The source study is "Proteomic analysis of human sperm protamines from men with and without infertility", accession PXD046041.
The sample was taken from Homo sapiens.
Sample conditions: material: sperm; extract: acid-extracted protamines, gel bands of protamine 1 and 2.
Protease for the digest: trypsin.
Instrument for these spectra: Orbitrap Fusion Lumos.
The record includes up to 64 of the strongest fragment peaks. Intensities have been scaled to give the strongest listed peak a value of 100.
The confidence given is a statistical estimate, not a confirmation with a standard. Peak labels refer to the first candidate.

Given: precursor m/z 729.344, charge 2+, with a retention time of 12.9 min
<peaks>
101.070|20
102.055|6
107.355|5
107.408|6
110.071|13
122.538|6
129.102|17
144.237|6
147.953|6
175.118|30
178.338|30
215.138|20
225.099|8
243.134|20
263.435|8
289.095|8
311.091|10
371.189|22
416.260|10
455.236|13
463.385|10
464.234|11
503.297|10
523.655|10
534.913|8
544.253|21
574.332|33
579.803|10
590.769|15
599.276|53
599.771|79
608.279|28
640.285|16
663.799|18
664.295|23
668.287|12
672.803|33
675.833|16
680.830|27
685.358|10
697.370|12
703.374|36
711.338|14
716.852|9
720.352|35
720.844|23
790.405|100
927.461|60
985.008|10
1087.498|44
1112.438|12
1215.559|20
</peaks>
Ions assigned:
175.12: y1+
416.26: y3+
503.30: y4+
574.33: y5+
703.37: y6+
790.41: y7+
927.46: y8+
464.23: y8++
1087.50: y9+
544.25: y9++
1215.56: y10+
608.28: y10++
672.80: y11++
243.13: b2+
371.19: b3+
668.29: b5+
685.36: y6-H2O+
455.24: y8-H2O++
599.28: y10-H2O++
599.77: y10-NH3++
663.80: y11-H2O++
664.30: y11-NH3++
215.14: a2+
640.29: a5+
225.10: internal HS
289.10: internal QC[+57.0215]
101.07: immonium Q
102.06: immonium E
110.07: immonium H
Leading candidate: LEQC[+57.0215]HSEASLQR
Estimated confidence: 99%
Modified residues: carbamidomethylation on C4
Chemical formula: C58H96N20O22S
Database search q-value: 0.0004
Organism: Homo sapiens
Residues whose order the peaks leave open: L10-Q11